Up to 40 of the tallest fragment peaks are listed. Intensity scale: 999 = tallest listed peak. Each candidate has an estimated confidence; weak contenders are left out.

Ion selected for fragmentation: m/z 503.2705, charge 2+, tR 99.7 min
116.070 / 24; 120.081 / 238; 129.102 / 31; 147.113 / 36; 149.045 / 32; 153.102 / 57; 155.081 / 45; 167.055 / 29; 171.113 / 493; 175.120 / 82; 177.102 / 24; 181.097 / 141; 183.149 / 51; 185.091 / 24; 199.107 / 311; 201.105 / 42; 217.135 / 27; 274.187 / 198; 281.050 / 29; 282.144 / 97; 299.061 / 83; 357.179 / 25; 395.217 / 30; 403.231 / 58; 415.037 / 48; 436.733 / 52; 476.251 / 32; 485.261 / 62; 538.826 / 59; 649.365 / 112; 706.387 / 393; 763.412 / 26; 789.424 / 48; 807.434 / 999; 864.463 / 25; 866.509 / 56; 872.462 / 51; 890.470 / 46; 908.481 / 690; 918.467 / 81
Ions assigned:
* 175.120 = y1
* 274.187 = y2
* 403.231 = y3
* 649.365 = y5
* 706.387 = y6
* 807.434 = y7
* 908.481 = y8
* 199.107 = b2
* 357.179 = b4
* 789.424 = y7-H2O
* 395.217 = y7-H2O 2+
* 890.470 = y8-H2O
* 181.097 = b2-H2O
* 282.144 = b3-H2O
* 171.113 = a2
* 120.081 = imm. F
Best hit: PTTGFVEVR 99%
Elemental formula: C45H72N12O14
Calculated monoisotopic mass: 1004.5291 Da
Error: -2.6 ppm
Cleavages seen: 7 of 8
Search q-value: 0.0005
Precursor neutral mass: 1004.526 Da
Peptide ends: one end was not made by the enzyme

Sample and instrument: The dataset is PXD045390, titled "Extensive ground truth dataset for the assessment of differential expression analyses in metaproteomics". The digest was prepared with trypsin. Spectra from Orbitrap Exploris 480, fragmentation method HCD.